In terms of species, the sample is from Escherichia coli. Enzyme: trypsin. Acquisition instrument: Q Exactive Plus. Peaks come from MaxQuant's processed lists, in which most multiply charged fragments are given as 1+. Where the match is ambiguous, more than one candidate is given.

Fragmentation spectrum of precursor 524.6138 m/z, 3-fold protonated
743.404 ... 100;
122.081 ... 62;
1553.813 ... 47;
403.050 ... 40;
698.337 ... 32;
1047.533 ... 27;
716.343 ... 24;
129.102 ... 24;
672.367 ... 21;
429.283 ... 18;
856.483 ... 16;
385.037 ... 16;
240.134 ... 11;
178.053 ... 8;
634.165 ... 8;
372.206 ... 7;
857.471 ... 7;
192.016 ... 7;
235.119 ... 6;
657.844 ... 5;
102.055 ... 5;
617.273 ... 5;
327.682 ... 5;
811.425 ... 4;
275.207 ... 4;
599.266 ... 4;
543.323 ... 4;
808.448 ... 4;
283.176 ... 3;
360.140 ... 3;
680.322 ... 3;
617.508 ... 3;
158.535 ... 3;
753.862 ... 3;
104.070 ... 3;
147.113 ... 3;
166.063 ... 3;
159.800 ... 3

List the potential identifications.
#1 EKTEEVIAENPGKK | 0.99

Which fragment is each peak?
102.06,a1
129.10,y1-H2O
147.11,y1
240.13,b2-H2O
275.21,y2
283.18,int(PGK)
327.68,y6-H2O++
360.14,int(TEE)
372.21,y7++
429.28,y4
543.32,y5
599.27,b5-H2O
617.27,b5
657.84,y12++
672.37,y6
698.34,b6-H2O
716.34,b6
743.40,y7
811.43,b7-H2O
856.48,y8

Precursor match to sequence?
Error in ppm: -0.4 (calculated m/z 524.6140).

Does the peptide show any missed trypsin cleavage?
2, after K2 and K13.

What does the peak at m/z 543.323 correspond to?
At m/z 543.323: y5, corresponding to the last 5 residues (NPGKK), charge 1+.